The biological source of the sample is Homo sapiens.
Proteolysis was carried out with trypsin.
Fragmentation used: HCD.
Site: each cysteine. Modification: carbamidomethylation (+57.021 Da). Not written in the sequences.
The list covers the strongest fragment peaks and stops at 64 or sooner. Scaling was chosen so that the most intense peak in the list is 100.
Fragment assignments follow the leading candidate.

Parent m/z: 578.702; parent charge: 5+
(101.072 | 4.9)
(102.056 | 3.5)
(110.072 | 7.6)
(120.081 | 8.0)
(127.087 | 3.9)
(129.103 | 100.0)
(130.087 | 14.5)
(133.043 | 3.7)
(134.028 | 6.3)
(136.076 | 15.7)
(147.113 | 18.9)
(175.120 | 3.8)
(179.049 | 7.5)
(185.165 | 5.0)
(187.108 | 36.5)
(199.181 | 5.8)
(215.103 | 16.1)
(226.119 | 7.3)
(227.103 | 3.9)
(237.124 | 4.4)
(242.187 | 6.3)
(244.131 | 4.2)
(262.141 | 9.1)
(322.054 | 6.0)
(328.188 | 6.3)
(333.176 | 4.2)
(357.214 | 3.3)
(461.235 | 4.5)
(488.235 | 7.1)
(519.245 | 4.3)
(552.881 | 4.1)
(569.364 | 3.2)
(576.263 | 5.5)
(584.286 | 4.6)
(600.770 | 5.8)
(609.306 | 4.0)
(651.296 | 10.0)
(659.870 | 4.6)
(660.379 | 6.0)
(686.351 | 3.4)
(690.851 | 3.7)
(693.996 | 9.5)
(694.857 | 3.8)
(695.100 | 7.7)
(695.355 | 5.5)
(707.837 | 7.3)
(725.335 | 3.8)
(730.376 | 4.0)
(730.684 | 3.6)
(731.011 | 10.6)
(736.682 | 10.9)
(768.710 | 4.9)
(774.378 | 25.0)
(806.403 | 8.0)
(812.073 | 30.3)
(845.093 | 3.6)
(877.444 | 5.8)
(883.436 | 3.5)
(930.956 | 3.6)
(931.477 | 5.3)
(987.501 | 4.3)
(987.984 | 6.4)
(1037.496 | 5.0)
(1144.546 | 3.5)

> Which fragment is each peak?
147.11 y1 | 262.14 y2 | 333.18 y3 | 461.24 y4 | 576.26 y5 | 584.29 y14+++ | 694.00 y17+++ | 736.68 y18+++ | 774.38 y19+++ | 812.07 y20+++ | 845.09 y21+++ | 883.44 y22+++ | 242.19 b2 | 357.21 b3 | 569.36 b5 | 129.10 y1-H2O | 130.09 y1-NH3 | 244.13 y2-H2O | 686.35 y6-H2O | 328.19 int DVL | 101.07 imm Q | 102.06 imm E | 136.08 imm Y

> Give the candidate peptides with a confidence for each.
{"LKDVLLQVDDERRNAEQYKDQADK": "very high, 99%"}

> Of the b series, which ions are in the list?
b2, b3 and b5.